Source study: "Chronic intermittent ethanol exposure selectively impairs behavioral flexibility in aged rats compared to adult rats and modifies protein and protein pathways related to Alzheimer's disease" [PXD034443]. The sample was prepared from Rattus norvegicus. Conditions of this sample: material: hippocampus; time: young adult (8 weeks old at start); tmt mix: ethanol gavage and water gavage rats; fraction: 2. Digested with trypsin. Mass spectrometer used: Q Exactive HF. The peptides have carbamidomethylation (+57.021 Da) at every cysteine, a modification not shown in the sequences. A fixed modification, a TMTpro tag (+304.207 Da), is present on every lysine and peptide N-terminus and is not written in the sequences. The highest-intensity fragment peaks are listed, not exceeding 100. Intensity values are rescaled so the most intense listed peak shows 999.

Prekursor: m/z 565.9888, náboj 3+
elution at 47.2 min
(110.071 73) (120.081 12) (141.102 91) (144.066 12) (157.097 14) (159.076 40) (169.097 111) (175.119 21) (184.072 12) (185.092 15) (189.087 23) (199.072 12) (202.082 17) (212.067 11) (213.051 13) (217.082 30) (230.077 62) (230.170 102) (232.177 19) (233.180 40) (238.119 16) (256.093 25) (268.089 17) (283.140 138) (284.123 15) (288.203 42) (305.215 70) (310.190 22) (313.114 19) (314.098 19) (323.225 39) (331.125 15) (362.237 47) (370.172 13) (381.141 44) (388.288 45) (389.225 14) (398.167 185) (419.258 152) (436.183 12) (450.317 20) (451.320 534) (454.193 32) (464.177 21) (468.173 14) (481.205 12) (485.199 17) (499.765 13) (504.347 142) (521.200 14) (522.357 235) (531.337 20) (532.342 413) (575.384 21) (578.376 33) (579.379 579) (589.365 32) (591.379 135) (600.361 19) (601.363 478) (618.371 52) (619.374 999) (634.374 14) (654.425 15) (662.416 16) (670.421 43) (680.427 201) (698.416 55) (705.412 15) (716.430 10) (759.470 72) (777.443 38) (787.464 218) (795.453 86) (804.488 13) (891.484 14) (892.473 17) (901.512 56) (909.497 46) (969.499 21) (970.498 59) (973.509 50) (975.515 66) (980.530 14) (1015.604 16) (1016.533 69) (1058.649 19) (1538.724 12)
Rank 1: GGLSPANDTGAK 0.99
Monoisotopic mass: 1694.9448 Da
Mass error: -0.2 ppm
Share of listed intensity explained: 81%
From protein: Glycylpeptide N-tetradecanoyltransferase 1 (Nmt1, Q8K1Q0)
Protein's organism: Rattus norvegicus
Labelled peaks:
  141.102 int(PA-CO)
  157.097 int(SP-CO)
  159.076 int(TG)
  169.097 int(PA)
  185.092 int(SP)
  189.087 int(DT-CO)
  199.072 int(DT-H2O)
  202.082 int(ND-CO)
  217.082 int(DT)
  230.077 int(ND)
  283.140 int(PAN)
  305.215 cleaved tag
  313.114 int(NDT-H2O)
  331.125 int(NDT)
  362.237 b(1)
  370.172 int(SPAN)
  389.225 y(5)-H2O++
  398.167 int(PAND)
  419.258 b(2)
  451.320 y(1)
  504.347 a(3)
  522.357 y(2)
  532.342 b(3)
  579.379 y(3)
  591.379 a(4)
  601.363 b(4)-H2O
  619.374 b(4)
  662.416 y(4)-H2O
  680.427 y(4)
  698.416 b(5)-H2O
  716.430 b(5)
  759.470 a(6)
  777.443 y(5)-H2O
  787.464 b(6)
  795.453 y(5)
  891.484 y(6)-H2O
  892.473 y(6)-NH3
  901.512 b(7)
  909.497 y(6)
  980.530 y(7)
  1016.533 b(8)